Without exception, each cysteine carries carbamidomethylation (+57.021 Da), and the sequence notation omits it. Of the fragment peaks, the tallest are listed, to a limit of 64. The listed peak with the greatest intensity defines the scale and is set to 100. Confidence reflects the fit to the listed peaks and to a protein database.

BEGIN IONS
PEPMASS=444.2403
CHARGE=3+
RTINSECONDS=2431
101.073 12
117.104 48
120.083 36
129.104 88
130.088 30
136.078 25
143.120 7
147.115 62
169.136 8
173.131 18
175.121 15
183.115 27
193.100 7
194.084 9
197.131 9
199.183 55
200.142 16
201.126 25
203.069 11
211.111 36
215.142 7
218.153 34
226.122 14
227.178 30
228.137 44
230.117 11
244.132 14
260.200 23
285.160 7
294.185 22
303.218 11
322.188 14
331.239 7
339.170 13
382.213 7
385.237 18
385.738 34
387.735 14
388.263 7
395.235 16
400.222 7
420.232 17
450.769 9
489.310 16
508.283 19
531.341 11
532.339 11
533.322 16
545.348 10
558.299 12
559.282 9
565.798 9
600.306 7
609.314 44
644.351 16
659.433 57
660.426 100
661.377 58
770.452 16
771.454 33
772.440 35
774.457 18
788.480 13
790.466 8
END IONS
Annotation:
Imm-F: 120.083
y1-H2O: 129.104
y1-NH3: 130.088
Imm-Y: 136.078
y1: 147.115
a2: 173.131
b2-H2O: 183.115
b2: 201.126
y2: 294.185
y3: 395.235
y7^2: 450.769
y8^2: 508.283
y4: 558.299
b5: 559.282
y9^2: 565.798
y10-H2O^2: 600.306
y10^2: 609.314
y6: 772.440
Sequence: ISDDKLTYTFK - 99%
Calculated monoisotopic mass: 1329.6816 Da
Error: +13.1 ppm
Share of listed intensity explained: 34%
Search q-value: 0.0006
Organism: Carnobacterium maltaromaticum

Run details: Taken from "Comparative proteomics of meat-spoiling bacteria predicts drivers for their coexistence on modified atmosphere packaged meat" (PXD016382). The sample: material: bacterial cells; medium: meat simulation medium; time: exponential growth phase. Cleavage enzyme: trypsin. Acquired on Q Exactive HF-X with HCD.